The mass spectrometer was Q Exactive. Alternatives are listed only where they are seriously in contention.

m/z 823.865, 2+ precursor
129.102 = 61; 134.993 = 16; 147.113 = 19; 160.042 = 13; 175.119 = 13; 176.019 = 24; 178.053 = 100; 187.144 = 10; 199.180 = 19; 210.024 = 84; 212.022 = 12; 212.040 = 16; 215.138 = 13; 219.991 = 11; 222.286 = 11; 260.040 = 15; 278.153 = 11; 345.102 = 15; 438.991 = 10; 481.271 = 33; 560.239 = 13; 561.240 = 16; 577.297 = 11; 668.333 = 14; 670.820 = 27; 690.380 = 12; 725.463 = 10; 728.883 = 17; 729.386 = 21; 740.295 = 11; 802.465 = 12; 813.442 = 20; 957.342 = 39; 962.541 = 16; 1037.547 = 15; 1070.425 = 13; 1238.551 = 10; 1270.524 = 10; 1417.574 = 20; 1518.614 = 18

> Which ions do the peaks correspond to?
147.11 = y1 | 278.15 = y2 | 740.30 = y6 | 957.34 = y8 | 1070.43 = y9 | 1270.52 = y11 | 1417.57 = y12 | 1518.61 = y13 | 577.30 = b5 | 690.38 = b6 | 129.10 = y1-H2O | 729.39 = b7-H2O

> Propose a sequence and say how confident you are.
KTFAEIGC(cam)SEDMMK 99%

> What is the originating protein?
DEAD-box ATP-dependent RNA helicase 50 (RH50, Q8GUG7), residues 374 to 387.

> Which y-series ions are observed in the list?
y1, y2, y6, y8, y9, y11, y12 and y13.